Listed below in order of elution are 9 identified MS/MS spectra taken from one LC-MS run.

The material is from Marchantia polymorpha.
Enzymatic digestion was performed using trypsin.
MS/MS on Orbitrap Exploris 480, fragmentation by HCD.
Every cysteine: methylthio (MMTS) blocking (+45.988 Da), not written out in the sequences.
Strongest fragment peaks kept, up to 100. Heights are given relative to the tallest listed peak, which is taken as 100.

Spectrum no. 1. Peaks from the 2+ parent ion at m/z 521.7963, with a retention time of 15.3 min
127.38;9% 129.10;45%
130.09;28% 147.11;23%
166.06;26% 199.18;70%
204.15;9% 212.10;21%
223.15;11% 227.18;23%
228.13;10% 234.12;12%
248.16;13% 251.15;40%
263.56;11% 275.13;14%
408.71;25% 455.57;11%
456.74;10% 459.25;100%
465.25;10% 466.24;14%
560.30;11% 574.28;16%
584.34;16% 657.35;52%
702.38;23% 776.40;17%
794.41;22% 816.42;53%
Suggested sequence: ILNKDPNTK
Confidence: near certain, 99%
Modified residues: none
Fragment assignments:
y4+ 459.25
a2+ 199.18
y7+ 816.42
y1-H2O+ 129.10
y1-NH3+ 130.09
y7++ 408.71
y1+ 147.11
y6+ 702.38
b2+ 227.18
int PN 212.10
b5+ 584.34
y5+ 574.28
y2+ 248.16
y8-NH3++ 456.74
y8++ 465.25
int LN 228.13

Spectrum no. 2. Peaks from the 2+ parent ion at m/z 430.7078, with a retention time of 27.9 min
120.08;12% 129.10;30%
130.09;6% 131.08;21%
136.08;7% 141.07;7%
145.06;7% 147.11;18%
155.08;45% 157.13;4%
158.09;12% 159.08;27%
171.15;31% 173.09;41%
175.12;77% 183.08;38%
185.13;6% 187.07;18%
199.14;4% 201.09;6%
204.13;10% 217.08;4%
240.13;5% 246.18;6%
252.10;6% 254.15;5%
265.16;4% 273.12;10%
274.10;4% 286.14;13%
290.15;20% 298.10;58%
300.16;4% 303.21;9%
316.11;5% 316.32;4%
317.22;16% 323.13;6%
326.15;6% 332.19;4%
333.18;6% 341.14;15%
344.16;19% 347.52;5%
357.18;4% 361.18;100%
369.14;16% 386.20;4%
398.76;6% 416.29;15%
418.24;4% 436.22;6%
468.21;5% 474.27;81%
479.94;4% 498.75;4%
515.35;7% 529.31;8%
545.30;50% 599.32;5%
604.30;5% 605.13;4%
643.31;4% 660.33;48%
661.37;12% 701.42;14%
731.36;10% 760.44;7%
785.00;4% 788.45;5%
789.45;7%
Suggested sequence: EADALADR
Confidence: near certain, 99%
Modified residues: none
Fragment assignments:
y3+ 361.18
y4+ 474.27
y1+ 175.12
b3-H2O+ 298.10
y5+ 545.30
y6+ 660.33
a2+ 173.09
b2-H2O+ 183.08
int AD-CO 159.08
y2+ 290.15
y3-NH3+ 344.16
int AD 187.07
b4-H2O+ 369.14
y1-NH3+ 158.09
y7+ 731.36
y2-NH3+ 273.12
b2+ 201.09
int AL 185.13
b3+ 316.11
y6-NH3+ 643.31
int DAL 300.16
y7-H2O++ 357.18
int AL-CO 157.13

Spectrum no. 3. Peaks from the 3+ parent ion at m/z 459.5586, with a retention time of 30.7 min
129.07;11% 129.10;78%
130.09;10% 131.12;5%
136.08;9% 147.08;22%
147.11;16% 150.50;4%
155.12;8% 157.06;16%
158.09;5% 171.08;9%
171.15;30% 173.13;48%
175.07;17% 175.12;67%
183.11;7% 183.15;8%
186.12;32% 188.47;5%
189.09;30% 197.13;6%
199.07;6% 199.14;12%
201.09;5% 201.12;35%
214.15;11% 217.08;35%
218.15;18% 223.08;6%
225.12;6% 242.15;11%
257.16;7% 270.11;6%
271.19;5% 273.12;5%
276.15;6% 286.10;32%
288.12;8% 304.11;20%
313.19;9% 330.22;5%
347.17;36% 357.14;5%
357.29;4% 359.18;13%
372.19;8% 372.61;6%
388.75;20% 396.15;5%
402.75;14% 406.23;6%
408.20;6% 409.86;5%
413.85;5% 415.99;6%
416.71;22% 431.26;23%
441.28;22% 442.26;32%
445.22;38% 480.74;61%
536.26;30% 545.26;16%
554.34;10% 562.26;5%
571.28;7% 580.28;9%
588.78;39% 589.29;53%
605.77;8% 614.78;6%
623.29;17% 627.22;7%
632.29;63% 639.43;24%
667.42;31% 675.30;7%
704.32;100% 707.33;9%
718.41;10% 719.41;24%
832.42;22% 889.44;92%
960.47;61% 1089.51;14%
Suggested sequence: ISSEAGKDELGDR
Confidence: near certain, 99%
Modified residues: none
Fragment assignments:
y6+ 704.32
y8+ 889.44
y1+ 175.12
y12++ 632.29
y9+ 960.47
y9++ 480.74
y5+ 589.29
a2+ 173.13
y11++ 588.78
y8++ 445.22
y3+ 347.17
int SE 217.08
b2+ 201.12
int SSE-H2O 286.10
int GK 186.12
y10-H2O++ 536.26
int SE-CO 189.09
y7++ 416.71
y7+ 832.42
int SS-CO 147.08
int SSE 304.11
int SS 175.07
y12-H2O++ 623.29
int SS-H2O 157.06
y10+ 1089.51
int AG 129.07
int SEA 288.12
int AGKD 372.19
int AGK 257.16
y5-H2O+ 571.28
b2-H2O+ 183.11
int SEA-H2O 270.11
int SE-H2O 199.07
y7-NH3++ 408.20
int EA 201.09
y1-NH3+ 158.09
y2-NH3+ 273.12

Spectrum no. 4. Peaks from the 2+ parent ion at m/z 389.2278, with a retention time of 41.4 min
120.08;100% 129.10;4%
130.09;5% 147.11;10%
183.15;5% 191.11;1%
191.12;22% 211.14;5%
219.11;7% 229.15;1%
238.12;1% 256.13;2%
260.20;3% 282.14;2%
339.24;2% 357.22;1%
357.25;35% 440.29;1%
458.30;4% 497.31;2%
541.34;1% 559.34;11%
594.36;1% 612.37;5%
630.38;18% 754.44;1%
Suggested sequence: FATTPLK
Confidence: near certain, 99%
Modified residues: none
Fragment assignments:
Imm-F 120.08
y3+ 357.25
a2+ 191.12
y6+ 630.38
y5+ 559.34
y1+ 147.11
b2+ 219.11
int PL-CO 183.15
y6-H2O+ 612.37
y1-NH3+ 130.09
int PL 211.14
y4+ 458.30
y1-H2O+ 129.10
y2+ 260.20
y3-H2O+ 339.24
y4-H2O+ 440.29
y5-H2O+ 541.34

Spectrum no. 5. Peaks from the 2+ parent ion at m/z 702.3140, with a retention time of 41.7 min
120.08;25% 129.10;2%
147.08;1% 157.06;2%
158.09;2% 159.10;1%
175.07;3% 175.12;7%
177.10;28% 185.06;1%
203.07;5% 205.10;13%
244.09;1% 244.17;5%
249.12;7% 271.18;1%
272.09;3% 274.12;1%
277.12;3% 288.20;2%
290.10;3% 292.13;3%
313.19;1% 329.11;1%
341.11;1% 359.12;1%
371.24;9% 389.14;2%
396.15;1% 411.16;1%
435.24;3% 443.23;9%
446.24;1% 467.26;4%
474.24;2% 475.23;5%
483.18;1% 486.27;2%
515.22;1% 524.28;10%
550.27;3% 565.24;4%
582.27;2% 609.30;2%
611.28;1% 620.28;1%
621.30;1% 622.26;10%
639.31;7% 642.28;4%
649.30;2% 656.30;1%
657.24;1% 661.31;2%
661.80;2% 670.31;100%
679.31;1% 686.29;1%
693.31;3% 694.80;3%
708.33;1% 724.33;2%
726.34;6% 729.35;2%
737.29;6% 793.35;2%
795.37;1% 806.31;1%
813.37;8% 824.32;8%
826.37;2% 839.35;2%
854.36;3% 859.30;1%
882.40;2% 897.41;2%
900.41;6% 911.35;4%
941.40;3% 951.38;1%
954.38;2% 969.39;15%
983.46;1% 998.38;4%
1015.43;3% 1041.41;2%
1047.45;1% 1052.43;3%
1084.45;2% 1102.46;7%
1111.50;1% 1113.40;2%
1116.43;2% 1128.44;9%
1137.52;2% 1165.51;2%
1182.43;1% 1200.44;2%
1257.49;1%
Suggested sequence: (pyro)-QEVDRNEDM(ox)IR
Confidence: very likely, 90%
Modified residues: cyclisation to pyroglutamate on the N-terminus and oxidation on M9
Fragment assignments:
parent-CH4SO++ 670.31
b8+ 969.39
y7-CH4SO++ 443.23
y3-CH4SO+ 371.24
y1+ 175.12
y7++ 475.23
y3+ 435.24
parent-H2O++ 693.31
b9-CH4SO+ 1052.43
a8+ 941.40
b7+ 854.36
y2+ 288.20
y4-CH4SO+ 486.27
b10-CH4SO+ 1165.51
b9+ 1116.43
y6-CH4SO+ 729.35
y6+ 793.35
y1-NH3+ 158.09
y9++ 582.27
a7+ 826.37
y2-NH3+ 271.18
y8-NH3+ 1047.45
b5+ 611.28
y5+ 679.31
b8-H2O+ 951.38

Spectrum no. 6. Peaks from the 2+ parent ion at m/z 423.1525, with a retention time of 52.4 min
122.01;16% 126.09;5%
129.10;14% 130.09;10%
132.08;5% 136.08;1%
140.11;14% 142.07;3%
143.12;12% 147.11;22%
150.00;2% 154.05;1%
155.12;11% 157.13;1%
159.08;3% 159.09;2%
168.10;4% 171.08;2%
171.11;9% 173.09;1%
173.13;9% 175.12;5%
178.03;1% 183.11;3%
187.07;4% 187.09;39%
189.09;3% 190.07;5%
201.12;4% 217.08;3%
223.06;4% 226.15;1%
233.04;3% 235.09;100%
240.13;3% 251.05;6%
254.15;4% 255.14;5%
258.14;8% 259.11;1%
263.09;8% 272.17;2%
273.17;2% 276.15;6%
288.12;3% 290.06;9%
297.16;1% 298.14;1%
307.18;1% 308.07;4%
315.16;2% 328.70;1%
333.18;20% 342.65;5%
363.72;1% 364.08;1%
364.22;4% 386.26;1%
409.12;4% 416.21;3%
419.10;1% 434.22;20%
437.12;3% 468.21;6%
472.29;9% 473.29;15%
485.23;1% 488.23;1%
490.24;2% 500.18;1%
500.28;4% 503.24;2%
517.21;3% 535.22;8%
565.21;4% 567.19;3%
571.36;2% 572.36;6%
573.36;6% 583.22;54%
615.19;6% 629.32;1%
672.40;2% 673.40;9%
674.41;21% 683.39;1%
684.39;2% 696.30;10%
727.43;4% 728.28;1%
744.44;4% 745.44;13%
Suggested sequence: CLCTGEK
Confidence: near certain, 99%
Modified residues: only the fixed ones
Fragment assignments:
a2+ 235.09
y5+ 583.22
y1+ 147.11
y3+ 333.18
y4+ 434.22
a1+ 122.01
y1-H2O+ 129.10
y1-NH3+ 130.09
y6+ 696.30
int CTG-H2O 290.06
b2+ 263.09
y2-H2O+ 258.14
y2+ 276.15
int CT 251.05
int GE 187.07
int CT-CO 223.06
y5-H2O+ 565.21
int CTG 308.07
int TG 159.08
int CTGE 437.12
int TGE 288.12
int CT-H2O 233.04
y4-H2O+ 416.21
y3-H2O+ 315.16

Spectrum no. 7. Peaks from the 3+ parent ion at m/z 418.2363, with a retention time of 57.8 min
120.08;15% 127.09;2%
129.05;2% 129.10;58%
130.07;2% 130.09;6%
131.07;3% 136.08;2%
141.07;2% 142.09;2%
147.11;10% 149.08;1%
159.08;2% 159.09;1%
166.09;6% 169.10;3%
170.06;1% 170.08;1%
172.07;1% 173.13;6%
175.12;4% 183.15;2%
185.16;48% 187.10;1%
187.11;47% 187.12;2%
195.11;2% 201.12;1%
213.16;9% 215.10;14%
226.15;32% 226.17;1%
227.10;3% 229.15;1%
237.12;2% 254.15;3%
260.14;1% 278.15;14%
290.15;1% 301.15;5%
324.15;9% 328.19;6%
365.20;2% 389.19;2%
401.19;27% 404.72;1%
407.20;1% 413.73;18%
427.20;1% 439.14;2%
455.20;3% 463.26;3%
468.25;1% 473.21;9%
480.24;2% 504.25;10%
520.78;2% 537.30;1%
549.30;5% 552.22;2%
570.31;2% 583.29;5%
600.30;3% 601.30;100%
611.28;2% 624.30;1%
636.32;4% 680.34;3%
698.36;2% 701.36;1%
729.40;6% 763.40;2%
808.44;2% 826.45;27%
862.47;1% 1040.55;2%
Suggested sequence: LVDVPKPPEMK
Confidence: near certain, 99%
Modified residues: none
Fragment assignments:
y5+ 601.30
y1-H2O+ 129.10
a2+ 185.16
int VD-CO 187.11
int PK 226.15
y7+ 826.45
y7++ 413.73
int VD 215.10
y2+ 278.15
y1+ 147.11
y4+ 504.25
b2+ 213.16
int PPE 324.15
y6+ 729.40
y1-NH3+ 130.09
b3+ 328.19
y5++ 301.15
y5-H2O+ 583.29
int PKPPE 549.30
int PPEM 455.20
int PE 227.10
y8++ 463.26
int PKPPEM 680.34
int PP 195.11
y9++ 520.78
y10++ 570.31
y3-H2O+ 389.19
y6++ 365.20
y7-H2O+ 808.44
y3+ 407.20
y2-H2O+ 260.14
y7-H2O++ 404.72

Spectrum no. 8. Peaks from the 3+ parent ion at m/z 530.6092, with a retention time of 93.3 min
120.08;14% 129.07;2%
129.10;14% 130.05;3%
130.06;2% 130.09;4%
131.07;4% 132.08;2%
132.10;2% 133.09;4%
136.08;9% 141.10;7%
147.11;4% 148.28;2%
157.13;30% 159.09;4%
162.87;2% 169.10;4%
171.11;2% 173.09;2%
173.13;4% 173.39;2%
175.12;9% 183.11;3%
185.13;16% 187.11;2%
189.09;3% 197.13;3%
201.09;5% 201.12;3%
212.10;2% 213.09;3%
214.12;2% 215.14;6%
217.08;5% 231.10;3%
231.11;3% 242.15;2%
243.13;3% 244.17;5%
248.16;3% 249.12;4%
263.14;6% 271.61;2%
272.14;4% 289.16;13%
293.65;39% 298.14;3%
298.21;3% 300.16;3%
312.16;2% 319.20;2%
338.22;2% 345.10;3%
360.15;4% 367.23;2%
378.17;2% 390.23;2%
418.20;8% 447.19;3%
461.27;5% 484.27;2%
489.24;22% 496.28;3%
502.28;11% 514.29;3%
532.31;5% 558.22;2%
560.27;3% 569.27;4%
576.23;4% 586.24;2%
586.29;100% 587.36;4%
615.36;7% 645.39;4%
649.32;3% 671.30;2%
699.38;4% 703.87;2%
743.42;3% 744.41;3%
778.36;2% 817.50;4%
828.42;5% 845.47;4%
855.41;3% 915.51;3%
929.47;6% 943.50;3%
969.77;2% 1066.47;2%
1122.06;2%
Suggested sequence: AILSEFTEIPAENR
Confidence: near certain, 99%
Modified residues: none
Fragment assignments:
y5+ 586.29
y5++ 293.65
a2+ 157.13
y4+ 489.24
b2+ 185.13
Imm-F 120.08
y2+ 289.16
y1+ 175.12
y3+ 418.20
int PA-CO 141.10
y8+ 929.47
int EI-CO 215.14
y7+ 828.42
int AE 201.09
int SE 217.08
y2-NH3+ 272.14
y5-NH3+ 569.27
y6+ 699.38
int LS-CO 173.13
int FT 249.12
int EFT-H2O 360.15
int PA 169.10
int EI 243.13
b5-H2O+ 496.28
int LS 201.12
int LS-H2O 183.11
int FT-H2O 231.11
int TE 231.10
b3+ 298.21
b5+ 514.29
int PAE 298.14
int TE-H2O 213.09
int SE-CO 189.09
int AE-CO 173.09
b4-H2O+ 367.23
int EFT 378.17

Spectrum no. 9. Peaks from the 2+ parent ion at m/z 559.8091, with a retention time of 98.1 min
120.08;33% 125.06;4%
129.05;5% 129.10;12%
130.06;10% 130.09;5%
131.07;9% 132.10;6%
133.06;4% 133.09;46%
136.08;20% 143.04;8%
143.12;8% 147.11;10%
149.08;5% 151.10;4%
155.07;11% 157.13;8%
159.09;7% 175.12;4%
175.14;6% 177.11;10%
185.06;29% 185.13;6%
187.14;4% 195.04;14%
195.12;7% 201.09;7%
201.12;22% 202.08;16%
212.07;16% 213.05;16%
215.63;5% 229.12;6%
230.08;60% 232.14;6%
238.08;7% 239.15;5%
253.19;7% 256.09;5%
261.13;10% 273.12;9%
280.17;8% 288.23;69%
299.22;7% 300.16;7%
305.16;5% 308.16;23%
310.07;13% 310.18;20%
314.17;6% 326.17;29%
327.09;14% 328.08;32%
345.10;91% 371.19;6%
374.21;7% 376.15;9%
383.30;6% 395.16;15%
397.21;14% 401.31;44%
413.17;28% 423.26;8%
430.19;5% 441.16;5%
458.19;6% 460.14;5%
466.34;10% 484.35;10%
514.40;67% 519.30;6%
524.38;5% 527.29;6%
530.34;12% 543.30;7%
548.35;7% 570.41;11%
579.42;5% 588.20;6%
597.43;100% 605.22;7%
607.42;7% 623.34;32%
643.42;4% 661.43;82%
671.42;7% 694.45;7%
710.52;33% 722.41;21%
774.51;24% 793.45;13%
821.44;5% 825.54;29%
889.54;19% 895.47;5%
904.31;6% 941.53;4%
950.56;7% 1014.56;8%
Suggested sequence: (pyro)-QTLAVAEIYK
Confidence: very likely, 90%
Modified residues: cyclisation to pyroglutamate on the N-terminus
Fragment assignments:
y5+ 623.34
b3+ 326.17
b3-H2O+ 308.16
y6+ 722.41
Imm-Y 136.08
y2+ 310.18
b4+ 397.21
y7+ 793.45
y1-H2O+ 129.10
y1+ 147.11
y3+ 423.26
y1-NH3+ 130.09